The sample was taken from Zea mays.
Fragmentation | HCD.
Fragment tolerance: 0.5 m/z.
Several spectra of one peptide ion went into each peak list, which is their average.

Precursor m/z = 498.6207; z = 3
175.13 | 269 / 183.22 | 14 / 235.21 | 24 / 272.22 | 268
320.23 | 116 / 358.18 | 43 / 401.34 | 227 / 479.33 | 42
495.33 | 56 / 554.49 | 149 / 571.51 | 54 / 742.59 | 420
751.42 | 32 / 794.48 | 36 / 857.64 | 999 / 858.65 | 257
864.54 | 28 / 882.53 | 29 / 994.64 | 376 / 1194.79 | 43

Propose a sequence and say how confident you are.
LWSLHDEIVILR
Reliability: confident

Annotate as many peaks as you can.
175.13: y1; 401.34: y3; 742.59: y6; 857.64: y7; 554.49: y9^2+; 1194.79: y10; 272.22: a2; 994.64: y8 or b8; 858.65: y7 isotope